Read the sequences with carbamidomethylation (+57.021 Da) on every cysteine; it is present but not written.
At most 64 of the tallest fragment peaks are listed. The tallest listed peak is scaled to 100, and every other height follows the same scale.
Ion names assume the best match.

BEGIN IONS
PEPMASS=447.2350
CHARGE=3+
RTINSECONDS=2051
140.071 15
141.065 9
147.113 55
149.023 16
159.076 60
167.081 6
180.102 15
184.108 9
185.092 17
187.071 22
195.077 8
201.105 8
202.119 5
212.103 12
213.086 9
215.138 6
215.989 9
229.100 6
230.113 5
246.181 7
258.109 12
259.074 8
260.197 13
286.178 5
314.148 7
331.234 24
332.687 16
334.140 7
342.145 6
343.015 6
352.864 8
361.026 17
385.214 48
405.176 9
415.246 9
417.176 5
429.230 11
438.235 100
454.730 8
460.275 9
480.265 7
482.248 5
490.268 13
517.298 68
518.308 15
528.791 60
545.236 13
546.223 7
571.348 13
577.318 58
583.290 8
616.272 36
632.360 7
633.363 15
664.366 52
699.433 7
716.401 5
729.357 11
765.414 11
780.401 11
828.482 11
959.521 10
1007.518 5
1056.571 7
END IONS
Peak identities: 147.113: y1; 246.181: y2; 571.348: y5; 286.178: y5++; 699.433: y6; 828.482: y7; 959.521: y8; 480.265: y8++; 1056.571: y9; 528.791: y9++; 352.864: y9+++; 577.318: y10++; 385.214: y10+++; 187.071: b2; 159.076: a2; 583.290: PPMEK internal
First choice: DAPPMEKPEVVK (almost certain, 99%)
Modifications: none
Monoisotopic mass: 1338.6853 Da
Explained intensity: 36%
Backbone bonds with an ion: 8 of 11
Organism: Bos taurus
Stretches of unproven order: D1-A2, P8-V10

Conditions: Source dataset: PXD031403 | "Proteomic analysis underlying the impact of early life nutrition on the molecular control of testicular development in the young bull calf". The biological material was derived from Bos taurus. Experimental condition: material: testes parenchyma. Digested with trypsin. Data were collected with HCD fragmentation on Q Exactive.